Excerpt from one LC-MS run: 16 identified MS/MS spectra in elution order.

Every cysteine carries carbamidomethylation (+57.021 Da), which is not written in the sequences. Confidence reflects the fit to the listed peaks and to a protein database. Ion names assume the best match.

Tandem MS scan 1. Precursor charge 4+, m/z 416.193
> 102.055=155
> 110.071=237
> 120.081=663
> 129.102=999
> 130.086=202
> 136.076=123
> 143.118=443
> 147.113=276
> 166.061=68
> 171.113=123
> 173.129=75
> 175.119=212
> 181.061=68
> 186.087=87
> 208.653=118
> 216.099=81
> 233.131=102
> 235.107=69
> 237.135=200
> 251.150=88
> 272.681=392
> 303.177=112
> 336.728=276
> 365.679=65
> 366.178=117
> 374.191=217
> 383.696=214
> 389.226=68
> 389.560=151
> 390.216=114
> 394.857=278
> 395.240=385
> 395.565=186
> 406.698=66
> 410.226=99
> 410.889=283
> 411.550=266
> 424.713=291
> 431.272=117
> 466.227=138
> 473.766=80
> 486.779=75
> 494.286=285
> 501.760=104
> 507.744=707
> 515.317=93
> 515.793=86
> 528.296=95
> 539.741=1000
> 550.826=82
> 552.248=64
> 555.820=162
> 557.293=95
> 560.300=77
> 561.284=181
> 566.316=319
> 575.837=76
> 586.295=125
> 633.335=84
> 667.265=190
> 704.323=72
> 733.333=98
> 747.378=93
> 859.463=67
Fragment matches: 129.102 (y1-H2O), 120.081 (imm F), 424.713 (y8++), 147.113 (y1), 110.071 (imm H), 374.191 (y7++), 130.086 (y1-NH3), 237.135 (b2), 667.265 (b6), 102.055 (imm E), 366.178 (b3), 747.378 (y7), 633.335 (y6), 704.323 (y13-H2O++), 365.679 (y7-NH3++), 552.248 (b5)
Shortlist:
1) VHEGEDFTNADRGSK, 99%
Molecular formula: C68H104N22O27
Explained intensity: 31%

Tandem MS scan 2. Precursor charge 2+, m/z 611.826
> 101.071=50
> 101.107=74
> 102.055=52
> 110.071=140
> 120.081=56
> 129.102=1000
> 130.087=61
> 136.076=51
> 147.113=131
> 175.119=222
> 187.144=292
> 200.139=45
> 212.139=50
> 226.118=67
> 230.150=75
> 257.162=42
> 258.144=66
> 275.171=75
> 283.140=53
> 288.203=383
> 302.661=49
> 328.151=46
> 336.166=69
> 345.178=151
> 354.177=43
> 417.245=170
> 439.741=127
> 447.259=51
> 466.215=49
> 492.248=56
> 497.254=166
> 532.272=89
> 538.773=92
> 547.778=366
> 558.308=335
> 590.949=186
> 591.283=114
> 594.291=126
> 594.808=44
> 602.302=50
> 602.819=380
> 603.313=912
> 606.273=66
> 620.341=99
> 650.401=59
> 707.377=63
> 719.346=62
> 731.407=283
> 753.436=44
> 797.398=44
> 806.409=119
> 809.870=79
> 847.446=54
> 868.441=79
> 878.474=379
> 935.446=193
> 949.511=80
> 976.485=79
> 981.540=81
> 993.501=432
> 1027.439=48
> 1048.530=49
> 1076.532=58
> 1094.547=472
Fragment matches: 603.313 (y5), 1094.547 (y9), 993.501 (y8), 288.203 (y2), 602.819 (precursor-H2O++), 878.474 (y7), 547.778 (y9++), 731.407 (y6), 175.119 (y1), 935.446 (b8), 417.245 (y3), 497.254 (y8++), 345.178 (b3), 439.741 (y7++), 806.409 (b7), 620.341 (b5), 538.773 (y9-H2O++), 532.272 (y4), 230.150 (b2), 101.107 (a1), 1076.532 (y9-H2O), 492.248 (b4), 120.081 (imm F), 102.055 (imm E), 212.139 (b2-H2O), 1048.530 (b9), 328.151 (b3-NH3), 200.139 (int(KA))
Shortlist:
1) KTDFKADEIR, 99%
Molecular formula: C53H87N15O18
Explained intensity: 58%

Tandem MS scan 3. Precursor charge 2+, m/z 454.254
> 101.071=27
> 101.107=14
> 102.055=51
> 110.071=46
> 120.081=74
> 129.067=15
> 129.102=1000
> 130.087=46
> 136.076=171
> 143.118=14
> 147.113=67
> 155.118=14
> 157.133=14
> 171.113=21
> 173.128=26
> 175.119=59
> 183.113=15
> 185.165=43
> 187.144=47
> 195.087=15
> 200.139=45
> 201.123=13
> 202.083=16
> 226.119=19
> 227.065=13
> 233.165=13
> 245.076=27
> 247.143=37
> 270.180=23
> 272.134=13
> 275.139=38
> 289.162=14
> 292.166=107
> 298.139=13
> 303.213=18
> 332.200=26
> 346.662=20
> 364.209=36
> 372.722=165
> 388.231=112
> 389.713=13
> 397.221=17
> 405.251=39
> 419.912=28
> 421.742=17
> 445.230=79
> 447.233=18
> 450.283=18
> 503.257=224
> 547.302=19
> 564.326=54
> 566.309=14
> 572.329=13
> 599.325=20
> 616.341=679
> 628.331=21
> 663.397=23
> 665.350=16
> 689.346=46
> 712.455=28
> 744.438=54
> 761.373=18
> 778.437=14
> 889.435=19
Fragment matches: 616.341 (y5), 503.257 (y4), 136.076 (imm Y), 372.722 (y6++), 388.231 (y3), 292.166 (b2), 175.119 (y1), 744.438 (y6), 405.251 (b3), 275.139 (b2-NH3), 364.209 (y6-NH3++), 289.162 (y2), 101.107 (imm K), 272.134 (y2-NH3)
Shortlist:
1) YKIDVNR, 99%
Molecular formula: C40H66N12O12
Explained intensity: 43%

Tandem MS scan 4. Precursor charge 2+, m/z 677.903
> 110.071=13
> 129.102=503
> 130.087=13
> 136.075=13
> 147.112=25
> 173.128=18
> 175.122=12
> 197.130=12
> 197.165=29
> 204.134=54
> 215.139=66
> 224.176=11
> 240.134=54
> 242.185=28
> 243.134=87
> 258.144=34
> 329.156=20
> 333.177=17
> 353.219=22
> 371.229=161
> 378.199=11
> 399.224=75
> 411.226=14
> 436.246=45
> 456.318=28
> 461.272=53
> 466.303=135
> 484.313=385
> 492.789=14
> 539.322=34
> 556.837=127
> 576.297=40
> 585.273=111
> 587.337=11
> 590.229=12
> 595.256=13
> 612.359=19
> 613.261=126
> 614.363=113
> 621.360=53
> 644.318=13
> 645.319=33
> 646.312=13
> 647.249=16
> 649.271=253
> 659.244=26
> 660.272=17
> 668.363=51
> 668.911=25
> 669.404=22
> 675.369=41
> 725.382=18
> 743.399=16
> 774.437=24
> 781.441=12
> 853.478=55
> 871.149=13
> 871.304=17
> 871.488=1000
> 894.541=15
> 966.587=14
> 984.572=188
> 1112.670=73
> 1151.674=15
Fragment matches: 871.488 (y8), 129.102 (y1-H2O), 484.313 (b4), 984.572 (y9), 371.229 (b3), 466.303 (b4-H2O), 556.837 (y10++), 243.134 (b2), 1112.670 (y10), 215.139 (a2), 853.478 (y8-H2O), 204.134 (y2), 240.134 (int(EK-H2O)), 461.272 (y4), 621.360 (y11++), 668.363 (int(PVVDKE)), 436.246 (y8++), 675.369 (y6), 576.297 (y5), 258.144 (int(EK)), 539.322 (int(PVVDK)), 242.185 (int(KL)), 456.318 (a4), 147.112 (y1), 774.437 (y7), 353.219 (b3-H2O), 612.359 (y11-H2O++), 333.177 (y3), 1151.674 (b10), 411.226 (int(PVVD)), 492.789 (y9++), 130.087 (y1-NH3), 197.130 (int(PV))
Shortlist:
1) IEKLPVVDKEGK, 99%
Molecular formula: C61H107N15O19
Explained intensity: 76%

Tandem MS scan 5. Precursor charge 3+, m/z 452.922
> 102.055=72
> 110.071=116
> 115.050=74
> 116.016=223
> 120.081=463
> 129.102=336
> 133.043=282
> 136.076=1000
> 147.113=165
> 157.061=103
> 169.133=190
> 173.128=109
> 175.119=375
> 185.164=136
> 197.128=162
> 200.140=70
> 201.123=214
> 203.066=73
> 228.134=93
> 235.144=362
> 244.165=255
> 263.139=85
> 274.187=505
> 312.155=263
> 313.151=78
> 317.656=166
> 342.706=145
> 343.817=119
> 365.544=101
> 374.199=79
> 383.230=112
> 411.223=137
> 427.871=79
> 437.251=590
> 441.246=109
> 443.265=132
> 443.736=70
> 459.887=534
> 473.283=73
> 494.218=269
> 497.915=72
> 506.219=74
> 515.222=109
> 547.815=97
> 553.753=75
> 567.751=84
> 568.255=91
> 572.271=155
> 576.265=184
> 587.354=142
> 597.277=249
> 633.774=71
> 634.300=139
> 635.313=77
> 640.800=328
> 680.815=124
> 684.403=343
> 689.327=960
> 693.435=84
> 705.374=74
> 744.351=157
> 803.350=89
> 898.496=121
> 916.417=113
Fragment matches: 136.076 (imm Y), 235.144 (a2), 684.403 (y7), 129.102 (y1-H2O), 312.155 (int(PVD)), 244.165 (y2), 147.113 (y1), 342.706 (y7++), 587.354 (y6), 411.223 (int(PVDV)), 898.496 (y9), 383.230 (y8-H2O++), 441.246 (b4-H2O), 365.544 (y11+++), 547.815 (y11++), 263.139 (b2), 313.151 (int(PGSA))
Shortlist:
1) VYPVDVPGSAKPK, 99%
Molecular formula: C63H101N15O18
Explained intensity: 31%

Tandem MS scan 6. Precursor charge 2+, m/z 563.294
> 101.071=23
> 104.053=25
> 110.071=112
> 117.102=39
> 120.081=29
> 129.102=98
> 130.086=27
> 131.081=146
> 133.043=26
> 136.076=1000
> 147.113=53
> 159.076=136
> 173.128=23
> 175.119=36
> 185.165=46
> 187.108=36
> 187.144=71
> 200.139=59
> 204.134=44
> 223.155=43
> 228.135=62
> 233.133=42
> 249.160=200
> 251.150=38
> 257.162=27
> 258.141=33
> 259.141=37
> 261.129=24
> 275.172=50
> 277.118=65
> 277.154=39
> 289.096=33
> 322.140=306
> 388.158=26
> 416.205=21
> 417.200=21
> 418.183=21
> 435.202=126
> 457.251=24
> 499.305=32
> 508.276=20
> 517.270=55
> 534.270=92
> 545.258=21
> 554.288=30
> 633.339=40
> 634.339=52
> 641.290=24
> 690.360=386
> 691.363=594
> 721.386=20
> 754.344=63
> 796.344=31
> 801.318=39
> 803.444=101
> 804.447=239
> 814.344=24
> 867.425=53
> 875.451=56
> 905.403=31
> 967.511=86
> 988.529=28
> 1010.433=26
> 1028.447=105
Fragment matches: 136.076 (imm Y), 691.363 (y6 M+1), 690.360 (y6), 322.140 (b3), 804.447 (y7 M+1), 249.160 (int(YI-CO)), 131.081 (a2), 159.076 (b2), 435.202 (y3), 803.444 (y7), 129.102 (y1-H2O), 534.270 (y4), 147.113 (y1), 634.339 (y5 M+1), 275.172 (y2), 633.339 (y5), 277.154 (int(YI)), 289.096 (int(CQ)), 130.086 (y1-NH3), 257.162 (y2-H2O), 133.043 (imm C(cam)), 101.071 (imm Q)
Shortlist:
1) SAYIGVVCQK at M+1, 90%
2) KAQPEHIM(+15.99)R, 5%
Molecular formula: C49H81N13O15S
Explained intensity: 69%

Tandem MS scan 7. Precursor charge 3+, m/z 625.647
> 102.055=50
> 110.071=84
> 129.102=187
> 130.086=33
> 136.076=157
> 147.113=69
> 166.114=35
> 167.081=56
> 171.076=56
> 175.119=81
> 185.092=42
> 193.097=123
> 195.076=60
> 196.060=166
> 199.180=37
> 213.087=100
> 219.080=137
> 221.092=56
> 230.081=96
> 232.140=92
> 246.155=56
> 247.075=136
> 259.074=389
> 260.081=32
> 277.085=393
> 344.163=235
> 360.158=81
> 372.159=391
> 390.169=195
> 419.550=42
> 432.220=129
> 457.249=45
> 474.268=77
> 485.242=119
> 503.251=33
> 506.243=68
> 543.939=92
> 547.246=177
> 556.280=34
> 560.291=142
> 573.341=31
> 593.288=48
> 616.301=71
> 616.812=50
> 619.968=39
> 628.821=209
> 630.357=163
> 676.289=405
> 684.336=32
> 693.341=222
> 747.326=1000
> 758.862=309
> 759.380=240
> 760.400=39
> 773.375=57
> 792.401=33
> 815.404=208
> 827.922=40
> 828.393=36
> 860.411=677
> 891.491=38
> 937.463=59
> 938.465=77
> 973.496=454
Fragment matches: 815.404 (b15++), 630.357 (y6), 136.076 (imm Y), 193.097 (a2), 110.071 (imm H), 175.119 (y1), 474.268 (y4), 246.155 (y2), 221.092 (b2), 102.055 (imm E), 827.922 (y15++), 619.968 (precursor-NH3+++), 792.401 (y14++), 573.341 (y5)
Shortlist:
1) GYASHEKETLEGVVEAR, 90%
Molecular formula: C80H127N23O29
Explained intensity: 13%
Probably co-isolated: EM(+15.99)ILAEDAEGR (2+), giving 232.140 (y2), 277.085 (b2), 390.169 (b3), 432.220 (y4), 503.251 (b4), 547.246 (y5), 676.289 (y6), 747.326 (y7), 860.411 (y8), 973.496 (y9)

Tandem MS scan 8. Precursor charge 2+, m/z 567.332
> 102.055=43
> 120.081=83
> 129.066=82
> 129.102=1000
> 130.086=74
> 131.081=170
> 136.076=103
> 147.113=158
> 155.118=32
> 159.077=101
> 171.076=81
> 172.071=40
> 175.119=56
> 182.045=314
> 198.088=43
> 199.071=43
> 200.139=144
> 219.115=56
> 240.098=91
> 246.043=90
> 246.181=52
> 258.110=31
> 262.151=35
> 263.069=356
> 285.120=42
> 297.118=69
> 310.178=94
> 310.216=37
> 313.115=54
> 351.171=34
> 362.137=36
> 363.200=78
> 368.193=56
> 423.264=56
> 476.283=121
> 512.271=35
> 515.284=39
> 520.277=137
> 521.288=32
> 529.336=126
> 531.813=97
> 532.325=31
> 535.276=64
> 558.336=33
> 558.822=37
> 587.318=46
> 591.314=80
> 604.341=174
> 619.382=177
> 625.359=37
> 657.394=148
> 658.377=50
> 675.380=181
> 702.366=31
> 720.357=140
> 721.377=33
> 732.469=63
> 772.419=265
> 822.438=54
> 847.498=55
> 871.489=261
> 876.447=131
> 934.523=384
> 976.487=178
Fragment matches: 129.102 (y1-H2O), 934.523 (y8), 619.382 (y5), 147.113 (y1), 200.139 (b2), 136.076 (imm Y), 531.813 (y9++), 310.178 (y2), 130.086 (y1-NH3), 732.469 (y6), 423.264 (y3), 847.498 (y7), 515.284 (b5), 558.822 (precursor-NH3++), 310.216 (int(IPV)), 558.336 (precursor-H2O++)
Shortlist:
1) AKSDIPVLYK, 99%
Molecular formula: C53H88N12O15
Explained intensity: 36%
Probably co-isolated: DM(+15.99)VDGAPSVVK (2+), giving 246.181 (y2), 263.069 (b2), 362.137 (b3), 529.336 (y5), 657.394 (y7), 772.419 (y8), 871.489 (y9)

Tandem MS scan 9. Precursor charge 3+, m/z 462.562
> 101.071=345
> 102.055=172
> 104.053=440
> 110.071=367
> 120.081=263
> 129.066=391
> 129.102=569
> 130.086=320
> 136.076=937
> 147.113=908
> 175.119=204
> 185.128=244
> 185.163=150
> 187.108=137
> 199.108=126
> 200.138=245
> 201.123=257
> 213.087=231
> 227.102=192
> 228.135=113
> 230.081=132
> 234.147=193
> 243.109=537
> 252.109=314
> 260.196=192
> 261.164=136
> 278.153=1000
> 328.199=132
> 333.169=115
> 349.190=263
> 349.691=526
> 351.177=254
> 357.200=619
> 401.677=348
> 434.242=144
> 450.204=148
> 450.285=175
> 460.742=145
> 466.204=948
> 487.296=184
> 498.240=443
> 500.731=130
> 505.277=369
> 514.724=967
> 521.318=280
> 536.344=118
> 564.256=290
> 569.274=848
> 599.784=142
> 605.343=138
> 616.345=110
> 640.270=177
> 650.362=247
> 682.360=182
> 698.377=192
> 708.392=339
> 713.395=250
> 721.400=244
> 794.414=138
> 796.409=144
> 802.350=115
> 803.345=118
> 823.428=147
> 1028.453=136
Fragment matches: 466.204 (b4), 136.076 (imm Y), 147.113 (y1), 129.102 (y1-H2O), 110.071 (imm H), 708.392 (y6), 130.086 (y1-NH3), 252.109 (b2), 351.177 (b3), 260.196 (y2), 460.742 (y8++), 536.344 (y4), 333.169 (b3-H2O)
Shortlist:
1) HNVDPDGDYLIK, 99%
Molecular formula: C61H92N16O21
Explained intensity: 29%

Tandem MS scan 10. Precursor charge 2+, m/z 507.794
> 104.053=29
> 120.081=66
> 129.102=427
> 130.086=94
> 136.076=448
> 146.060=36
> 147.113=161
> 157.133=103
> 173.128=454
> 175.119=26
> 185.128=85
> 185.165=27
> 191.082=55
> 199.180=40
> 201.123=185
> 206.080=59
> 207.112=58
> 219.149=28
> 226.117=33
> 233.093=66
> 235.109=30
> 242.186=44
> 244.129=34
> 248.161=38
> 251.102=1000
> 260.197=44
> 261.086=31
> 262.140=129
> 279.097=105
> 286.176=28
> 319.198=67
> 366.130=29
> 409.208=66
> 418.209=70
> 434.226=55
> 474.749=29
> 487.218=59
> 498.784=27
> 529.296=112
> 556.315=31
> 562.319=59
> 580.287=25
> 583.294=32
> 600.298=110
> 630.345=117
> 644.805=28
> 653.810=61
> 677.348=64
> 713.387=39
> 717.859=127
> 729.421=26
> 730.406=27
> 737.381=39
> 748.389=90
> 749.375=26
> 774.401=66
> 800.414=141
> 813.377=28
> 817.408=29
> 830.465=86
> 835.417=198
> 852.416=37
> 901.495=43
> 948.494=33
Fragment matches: 129.102 (y1-H2O), 147.113 (y1), 630.345 (y6), 529.296 (y5), 157.133 (a2), 130.086 (y1-NH3), 830.465 (y8), 185.128 (b2), 242.186 (y2-H2O), 260.197 (y2), 901.495 (y9), 737.381 (b8-H2O), 286.176 (b3), 498.784 (precursor-H2O++)
Shortlist:
1) LATVTPGDLK, 99%
Molecular formula: C45H79N11O15
Explained intensity: 23%
Probably co-isolated: DYSIIKENDLSADKDATK (4+), giving 248.161 (y2), 279.097 (b2), 319.198 (y3), 366.130 (b3), 434.226 (y4), 562.319 (y5), 677.348 (y6), 835.417 (y8), 948.494 (y9)

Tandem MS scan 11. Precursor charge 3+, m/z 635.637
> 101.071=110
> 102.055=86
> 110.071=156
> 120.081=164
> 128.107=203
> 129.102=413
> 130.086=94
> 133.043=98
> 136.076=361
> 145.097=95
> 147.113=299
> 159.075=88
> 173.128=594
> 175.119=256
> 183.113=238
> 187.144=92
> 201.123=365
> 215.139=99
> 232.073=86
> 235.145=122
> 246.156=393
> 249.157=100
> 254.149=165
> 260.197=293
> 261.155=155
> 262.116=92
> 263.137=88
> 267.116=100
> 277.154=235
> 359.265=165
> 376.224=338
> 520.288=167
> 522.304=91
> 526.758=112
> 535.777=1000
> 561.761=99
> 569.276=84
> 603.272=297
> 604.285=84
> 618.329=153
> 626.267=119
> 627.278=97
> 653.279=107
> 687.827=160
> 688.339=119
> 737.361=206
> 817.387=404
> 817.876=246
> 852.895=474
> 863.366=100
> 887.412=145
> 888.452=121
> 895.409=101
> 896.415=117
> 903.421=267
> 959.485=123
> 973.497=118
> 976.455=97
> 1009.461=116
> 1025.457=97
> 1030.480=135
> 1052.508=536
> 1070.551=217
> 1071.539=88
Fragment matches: 173.128 (a2), 1052.508 (y10), 852.895 (y16++), 129.102 (y1-H2O), 201.123 (b2), 136.076 (imm Y), 147.113 (y1), 903.421 (y17++), 183.113 (b2-H2O), 737.361 (y14++), 254.149 (b3-H2O), 687.827 (y13++), 110.071 (imm H), 526.758 (y10++), 133.043 (imm C(cam)), 130.086 (y1-NH3), 569.276 (y5)
Shortlist:
1) VTACVANHPALSDMAGYK, 90%
Molecular formula: C81H129N23O26S2
Explained intensity: 37%

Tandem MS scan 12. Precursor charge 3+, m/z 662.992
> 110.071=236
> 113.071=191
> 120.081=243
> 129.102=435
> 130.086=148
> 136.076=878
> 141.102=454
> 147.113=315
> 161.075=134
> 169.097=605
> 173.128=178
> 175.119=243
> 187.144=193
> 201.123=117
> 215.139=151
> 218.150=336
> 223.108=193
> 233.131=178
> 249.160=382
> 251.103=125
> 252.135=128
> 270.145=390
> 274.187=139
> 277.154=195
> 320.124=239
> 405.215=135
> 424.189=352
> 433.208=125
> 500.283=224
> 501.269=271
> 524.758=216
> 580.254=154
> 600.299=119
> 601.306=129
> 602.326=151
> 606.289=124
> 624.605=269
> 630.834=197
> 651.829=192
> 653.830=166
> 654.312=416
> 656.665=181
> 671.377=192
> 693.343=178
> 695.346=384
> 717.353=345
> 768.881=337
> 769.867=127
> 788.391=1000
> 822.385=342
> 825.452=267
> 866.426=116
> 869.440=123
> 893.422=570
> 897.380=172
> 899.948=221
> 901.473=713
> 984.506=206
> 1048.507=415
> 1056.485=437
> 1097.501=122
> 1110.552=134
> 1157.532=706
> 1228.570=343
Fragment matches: 136.076 (imm Y), 129.102 (y1-H2O), 695.346 (y14++), 768.881 (y15++), 218.150 (y2), 147.113 (y1), 501.269 (y5), 120.081 (imm F), 320.124 (b3-H2O), 223.108 (a2), 651.829 (y13++), 130.086 (y1-NH3), 601.306 (y12++), 251.103 (b2), 433.208 (b4-H2O), 201.123 (y2-NH3)
Shortlist:
1) YSSLFSTGGDETLKPADAK, 90%
Molecular formula: C87H135N21O32
Explained intensity: 25%
Probably co-isolated: LYM(+15.99)IADNDVVR (2+), giving 175.119 (y1), 274.187 (y2), 277.154 (b2), 424.189 (b3), 602.326 (y5), 717.353 (y6), 788.391 (y7), 901.473 (y8), 1048.507 (y9)

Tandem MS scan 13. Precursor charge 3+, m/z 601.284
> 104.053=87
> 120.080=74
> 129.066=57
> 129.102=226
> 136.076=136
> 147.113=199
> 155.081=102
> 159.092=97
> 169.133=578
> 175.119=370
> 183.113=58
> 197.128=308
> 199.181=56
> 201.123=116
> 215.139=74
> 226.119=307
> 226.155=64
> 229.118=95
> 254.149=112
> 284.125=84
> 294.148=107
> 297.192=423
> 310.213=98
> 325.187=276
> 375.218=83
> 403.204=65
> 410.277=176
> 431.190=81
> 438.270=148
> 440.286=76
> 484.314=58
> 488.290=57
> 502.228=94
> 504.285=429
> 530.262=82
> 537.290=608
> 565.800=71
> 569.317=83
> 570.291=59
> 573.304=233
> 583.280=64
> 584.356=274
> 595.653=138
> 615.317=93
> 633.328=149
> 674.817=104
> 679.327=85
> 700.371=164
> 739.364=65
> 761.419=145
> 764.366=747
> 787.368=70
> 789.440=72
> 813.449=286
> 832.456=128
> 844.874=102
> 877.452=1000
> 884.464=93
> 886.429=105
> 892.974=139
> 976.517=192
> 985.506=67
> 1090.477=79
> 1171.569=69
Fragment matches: 129.102 (y1-H2O), 147.113 (y1), 136.076 (imm Y), 201.123 (a2), 844.874 (y15++), 159.092 (imm W), 229.118 (b2), 884.464 (y8), 679.327 (y12++), 120.080 (imm F), 787.368 (y14++), 1171.569 (y11), 985.506 (y9)
Shortlist:
1) LDDTWDATAGKYGNFK, 90%
Molecular formula: C81H116N20O27
Explained intensity: 13%
Probably co-isolated: AGPVLMEPIM(+15.99)K (2+), giving 129.066 (b2), 226.119 (b3), 294.148 (y2), 325.187 (b4), 438.270 (b5), 504.285 (y4), 633.328 (y5), 764.366 (y6), 877.452 (y7), 976.517 (y8)

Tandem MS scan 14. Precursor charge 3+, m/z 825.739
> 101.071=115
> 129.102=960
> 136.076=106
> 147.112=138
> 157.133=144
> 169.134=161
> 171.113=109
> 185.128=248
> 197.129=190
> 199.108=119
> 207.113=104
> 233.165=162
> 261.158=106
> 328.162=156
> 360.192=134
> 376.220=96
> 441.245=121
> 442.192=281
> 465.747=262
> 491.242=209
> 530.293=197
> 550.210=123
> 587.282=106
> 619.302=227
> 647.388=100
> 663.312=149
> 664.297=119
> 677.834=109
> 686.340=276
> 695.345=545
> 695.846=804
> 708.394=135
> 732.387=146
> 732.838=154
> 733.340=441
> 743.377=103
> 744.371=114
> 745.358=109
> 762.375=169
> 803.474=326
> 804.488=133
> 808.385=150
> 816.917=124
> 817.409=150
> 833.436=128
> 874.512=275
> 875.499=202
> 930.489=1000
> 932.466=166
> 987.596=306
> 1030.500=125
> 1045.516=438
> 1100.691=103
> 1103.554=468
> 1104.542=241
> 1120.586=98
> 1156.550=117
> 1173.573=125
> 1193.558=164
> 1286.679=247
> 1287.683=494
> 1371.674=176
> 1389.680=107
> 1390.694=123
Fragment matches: 930.489 (y8), 129.102 (y1-H2O), 1045.516 (y9), 442.192 (int(DPTQ)), 686.340 (y12++), 465.747 (y8++), 185.128 (b2), 619.302 (y5), 491.242 (y4), 1371.674 (y12), 762.375 (b8), 328.162 (int(AANA)), 732.387 (y6), 157.133 (a2), 147.112 (y1), 833.436 (y7), 1173.573 (y10), 441.245 (b5), 1156.550 (y10-NH3), 101.071 (imm Q), 744.371 (b8-H2O), 677.834 (y12-NH3++), 745.358 (b8-NH3), 136.076 (imm Y), 376.220 (y3)
Shortlist:
1) IAANAYSAINDPTQDPTLQDTQK, 99%
Molecular formula: C105H167N29O40
Explained intensity: 43%

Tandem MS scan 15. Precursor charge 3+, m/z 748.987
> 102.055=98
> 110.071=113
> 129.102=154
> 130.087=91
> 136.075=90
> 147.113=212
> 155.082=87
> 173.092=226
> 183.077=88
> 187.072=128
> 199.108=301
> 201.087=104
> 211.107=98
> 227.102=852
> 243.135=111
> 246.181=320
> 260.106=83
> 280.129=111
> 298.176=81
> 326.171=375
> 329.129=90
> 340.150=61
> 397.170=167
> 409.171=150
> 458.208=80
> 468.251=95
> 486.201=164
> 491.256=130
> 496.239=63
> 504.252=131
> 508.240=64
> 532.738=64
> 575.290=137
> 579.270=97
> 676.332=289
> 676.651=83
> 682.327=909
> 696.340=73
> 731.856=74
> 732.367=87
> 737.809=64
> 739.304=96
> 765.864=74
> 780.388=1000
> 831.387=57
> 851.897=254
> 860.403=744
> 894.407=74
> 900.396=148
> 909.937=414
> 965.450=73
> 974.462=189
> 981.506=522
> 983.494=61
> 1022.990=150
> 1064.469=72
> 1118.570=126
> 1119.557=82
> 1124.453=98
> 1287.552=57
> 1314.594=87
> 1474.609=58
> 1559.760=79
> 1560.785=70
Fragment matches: 676.332 (y6), 397.170 (b4), 575.290 (y5), 504.252 (y4), 1124.453 (y10), 211.107 (b2), 102.055 (imm E), 136.075 (imm Y), 894.407 (y8), 496.239 (b5), 340.150 (b3)
Shortlist:
1) (-17.03)-QVEGVGYNQYDDSMTASQNR, 90%
Molecular formula: C92H137N27O37S
Explained intensity: 11%

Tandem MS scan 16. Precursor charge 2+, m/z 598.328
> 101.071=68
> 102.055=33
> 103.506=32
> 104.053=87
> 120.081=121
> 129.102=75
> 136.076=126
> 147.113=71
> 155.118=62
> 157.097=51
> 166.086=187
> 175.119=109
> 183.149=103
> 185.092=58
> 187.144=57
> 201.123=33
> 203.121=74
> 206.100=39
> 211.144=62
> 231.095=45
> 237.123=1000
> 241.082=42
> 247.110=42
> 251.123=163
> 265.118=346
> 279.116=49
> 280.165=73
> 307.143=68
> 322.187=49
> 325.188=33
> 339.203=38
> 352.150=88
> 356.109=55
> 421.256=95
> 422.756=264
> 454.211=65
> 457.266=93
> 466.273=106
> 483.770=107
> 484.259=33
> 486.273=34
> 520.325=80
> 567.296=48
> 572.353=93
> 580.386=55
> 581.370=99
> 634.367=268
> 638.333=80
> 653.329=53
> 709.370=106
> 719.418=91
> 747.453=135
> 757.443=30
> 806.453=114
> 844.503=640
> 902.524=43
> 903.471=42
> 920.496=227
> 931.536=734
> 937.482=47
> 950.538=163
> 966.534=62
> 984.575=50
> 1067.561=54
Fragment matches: 237.123 (a2), 931.536 (y8), 844.503 (y7), 265.118 (b2), 634.367 (y5), 422.756 (y7++), 747.453 (y6), 136.076 (imm Y), 120.081 (imm F), 175.119 (y1), 466.273 (y8++), 183.149 (int(PL-CO)), 421.256 (y3), 457.266 (y8-H2O++), 352.150 (b3), 520.325 (y4), 211.144 (int(PL)), 185.092 (int(SP)), 157.097 (int(SP-CO)), 322.187 (y2), 247.110 (b2-H2O), 325.188 (int(PLN))
Shortlist:
1) TYSPLNVVFR, 99%
Molecular formula: C56H86N14O15
Explained intensity: 60%
Probably co-isolated: EEDLAALFCK (2+), giving 147.113 (y1), 307.143 (y2), 454.211 (y3), 567.296 (y4), 638.333 (y5), 709.370 (y6), 937.482 (y8)

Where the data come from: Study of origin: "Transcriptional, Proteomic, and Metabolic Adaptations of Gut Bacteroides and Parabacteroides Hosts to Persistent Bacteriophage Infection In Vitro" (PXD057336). The digest was prepared with trypsin. Setup: Orbitrap Exploris 480, HCD.